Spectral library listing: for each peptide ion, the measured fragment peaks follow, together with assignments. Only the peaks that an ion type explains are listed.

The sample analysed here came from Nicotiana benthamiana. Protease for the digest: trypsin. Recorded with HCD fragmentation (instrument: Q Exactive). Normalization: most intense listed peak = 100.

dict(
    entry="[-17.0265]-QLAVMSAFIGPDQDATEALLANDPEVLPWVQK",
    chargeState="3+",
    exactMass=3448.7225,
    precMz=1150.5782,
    productMz=np.array([228.133, 257.160, 258.143, 275.170, 284.138, 296.159, 326.170, 367.233, 374.239, 383.208, 395.227, 511.263, 526.268, 595.289, 613.300, 657.370, 666.326, 684.334, 770.457, 831.405, 869.520, 944.487, 1095.617, 1119.063, 1210.650, 1211.648, 1324.681, 1395.722, 1508.804, 1621.896]),
    relInt=np.array([4, 4, 7, 8, 6, 4, 4, 15, 9, 5, 55, 5, 45, 16, 9, 100, 46, 10, 13, 17, 4, 4, 28, 5, 7, 7, 12, 15, 11, 5]),
    ion=["internal-VQ", "y2-H2O", "y2-NH3", "y2", "internal-PW", "b3", "internal-PEV", "a4", "y3", "internal-PWV", "b4", "internal-PWVQ", "b5", "b6-H2O", "b6", "y5", "b7-H2O", "b7", "y6", "b8", "y7", "b9", "y9", "y20²⁺", "y10", "y10 iso1", "y11", "y12", "y13", "y14"]
)
Probability: 99%

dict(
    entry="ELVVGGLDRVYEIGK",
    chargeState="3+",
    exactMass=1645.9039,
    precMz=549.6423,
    productMz=np.array([171.149, 185.164, 186.123, 187.107, 199.144, 204.134, 213.159, 215.139, 225.123, 243.133, 317.217, 324.192, 342.201, 575.319, 603.827, 653.358, 702.896, 703.396, 1201.652, 1206.647]),
    relInt=np.array([20, 10, 12, 5, 8, 52, 7, 63, 10, 32, 18, 14, 8, 11, 100, 72, 23, 25, 5, 14]),
    ion=["internal-VV-CO", "internal-LV-CO", "y2-H2O", "y2-NH3", "internal-VV", "y2", "internal-LV", "a2", "b2-H2O", "b2", "y3", "b3-H2O", "b3", "y10²⁺", "y11²⁺", "y12²⁺", "y13²⁺", "y13²⁺ iso1", "b11", "y11"]
)
Probability: 99%

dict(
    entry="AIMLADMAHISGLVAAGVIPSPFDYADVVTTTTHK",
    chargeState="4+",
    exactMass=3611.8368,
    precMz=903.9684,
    productMz=np.array([157.097, 157.133, 173.128, 185.091, 185.128, 201.123, 228.133, 242.149, 299.171, 316.167, 341.216, 360.153, 429.252, 544.237, 587.317, 606.302, 662.836, 688.363, 712.378, 747.889, 783.409, 787.434, 797.888, 798.389, 841.408, 880.924, 886.489, 889.931, 946.473, 954.458, 1001.525, 1015.500, 1067.529, 1072.557, 1154.586, 1211.591, 1235.617, 1324.672, 1350.644, 1423.734, 1594.751, 1778.853]),
    relInt=np.array([8, 10, 10, 8, 11, 6, 13, 7, 10, 7, 6, 10, 7, 9, 7, 7, 13, 15, 15, 10, 6, 15, 41, 44, 9, 7, 10, 100, 25, 6, 14, 6, 16, 17, 7, 21, 18, 33, 13, 10, 14, 30]),
    ion=["internal-GV", "a2", "internal-IS-CO", "internal-PS", "b2", "internal-IS", "internal-AGV", "internal-VAA", "internal-VAAG", "b3", "internal-GLVA", "internal-PFD", "b4", "internal-PSPFD", "y5", "b12²⁺", "b13²⁺", "y6", "b14²⁺", "b15²⁺", "b16²⁺", "y7", "y14²⁺", "y14²⁺ iso1", "y15²⁺", "y16-H2O²⁺", "y8", "y16²⁺", "y17²⁺", "b9", "y9", "y19-H2O²⁺", "b10", "y10", "b11", "b12", "y11", "b13", "y12", "b14", "y14", "y16"]
)
Probability: 99%

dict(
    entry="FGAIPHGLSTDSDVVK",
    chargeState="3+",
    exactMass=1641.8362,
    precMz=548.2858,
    productMz=np.array([177.102, 205.097, 242.150, 246.180, 276.132, 345.249, 579.293, 618.812, 627.819, 662.342, 748.387, 763.389, 850.418, 963.501, 1020.518, 1157.574, 1254.634]),
    relInt=np.array([35, 61, 16, 33, 27, 12, 60, 38, 100, 19, 43, 20, 34, 16, 76, 21, 29]),
    ion=["a2", "b2", "internal-GAI", "y2", "b3", "y3", "y11²⁺", "y12-H2O²⁺", "y12²⁺", "y6", "y15²⁺", "y7", "y8", "y9", "y10", "y11", "y12"]
)
Probability: 99%

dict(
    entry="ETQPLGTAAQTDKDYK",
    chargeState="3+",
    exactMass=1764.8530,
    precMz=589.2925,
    productMz=np.array([212.103, 213.086, 230.114, 268.165, 310.176, 341.146, 425.203, 469.910, 553.297, 599.291, 647.324, 655.832, 695.353, 704.360, 759.878, 769.374, 880.415, 897.433, 968.467, 1039.508, 1098.539, 1197.572, 1310.672]),
    relInt=np.array([21, 20, 16, 13, 82, 32, 11, 8, 14, 55, 8, 19, 15, 100, 16, 24, 9, 17, 33, 27, 28, 34, 10]),
    ion=["internal-GTA-H2O", "b2-H2O", "internal-GTA", "internal-PLG", "y2", "b3-H2O", "y3", "y13³⁺", "y4", "y11²⁺", "y12-NH3²⁺", "y12²⁺", "y13-H2O²⁺", "y13²⁺", "y14-NH3²⁺", "y6", "y7-NH3", "y7", "y8", "y9", "b11", "y11", "y12"]
)
Probability: 99%

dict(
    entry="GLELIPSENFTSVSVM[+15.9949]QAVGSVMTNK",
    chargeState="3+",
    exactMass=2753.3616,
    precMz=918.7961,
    productMz=np.array([171.112, 183.149, 211.143, 215.138, 243.134, 261.155, 300.155, 362.203, 385.245, 395.228, 413.239, 428.177, 493.246, 498.328, 526.322, 676.294, 679.348, 736.365, 835.431, 906.471, 1034.537, 1083.533, 1100.553, 1106.527, 1115.023, 1181.557, 1367.668, 1466.733, 1654.827]),
    relInt=np.array([39, 14, 14, 12, 13, 15, 84, 23, 16, 10, 100, 8, 18, 21, 33, 10, 10, 57, 36, 28, 22, 12, 7, 8, 21, 35, 26, 9, 7]),
    ion=["b2", "internal-IP-CO", "internal-IP", "internal-LE-CO", "internal-LE", "y2", "b3", "y3", "a4", "b4-H2O", "b4", "internal-PSEN", "y4", "a5", "b5", "internal-PSENFT", "y6", "y7", "y8", "y9", "y10", "b10-NH3", "b10", "y21-NH3²⁺", "y21²⁺", "y11", "y13", "y14", "y16"]
)
Probability: 99%